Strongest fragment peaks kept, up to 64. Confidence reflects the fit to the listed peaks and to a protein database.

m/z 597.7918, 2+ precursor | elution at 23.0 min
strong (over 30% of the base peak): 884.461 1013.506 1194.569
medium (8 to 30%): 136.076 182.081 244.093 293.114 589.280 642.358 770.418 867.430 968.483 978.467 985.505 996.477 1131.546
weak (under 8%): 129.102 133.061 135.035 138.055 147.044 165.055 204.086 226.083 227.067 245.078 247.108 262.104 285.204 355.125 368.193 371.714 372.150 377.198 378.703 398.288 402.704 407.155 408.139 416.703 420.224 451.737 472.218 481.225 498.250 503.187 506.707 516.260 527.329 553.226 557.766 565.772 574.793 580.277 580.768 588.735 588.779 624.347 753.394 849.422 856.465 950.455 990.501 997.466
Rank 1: RKLEDQNEY, 0.99
Mods: none
Formula: C50H79N15O19
Calculated mass: 1193.5677 Da
Mass error: +1.2 ppm
Matched intensity: 60%
Backbone bonds with an ion: 7 of 8
Protein match: Oxysterol-binding protein-related protein 9 (OSBPL9, Q96SU4)
Position in protein: 655-663
Protein's organism: Homo sapiens
Measured neutral mass: 1193.569 Da
Peak identities: 1013.506 -> b_8, 884.461 -> b_7, 996.477 -> b_8-NH3, 642.358 -> b_5, 867.430 -> b_7-NH3, 770.418 -> b_6, 589.280 -> precursor-NH3++, 293.114 -> y_2-H2O, 985.505 -> a_8, 244.093 -> internal DQ, 136.076 -> imm. Y, 182.081 -> y_1, 527.329 -> b_4, 753.394 -> b_6-NH3, 498.250 -> b_8-H2O++, 398.288 -> b_3, 624.347 -> b_5-H2O, 856.465 -> a_7, 553.226 -> y_4, 285.204 -> b_2, 227.067 -> internal ED-H2O, 377.198 -> b_6-NH3++, 372.150 -> internal QNE, 408.139 -> y_3-NH3, 407.155 -> y_3-H2O, 245.078 -> internal ED

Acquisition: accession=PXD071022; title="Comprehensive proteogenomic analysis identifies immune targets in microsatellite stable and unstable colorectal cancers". Organism: Homo sapiens. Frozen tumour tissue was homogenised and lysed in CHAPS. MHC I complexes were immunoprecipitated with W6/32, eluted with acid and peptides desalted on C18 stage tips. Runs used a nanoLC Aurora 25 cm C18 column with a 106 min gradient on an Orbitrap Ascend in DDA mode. The sample: material: primary tumor tissue (colon); clinical group: colorectal adenocarcinoma; extract: HLA class I peptides (W6/32 immunoprecipitation). The peptides went into the measurement without being digested by a protease. Instrument | Orbitrap Ascend.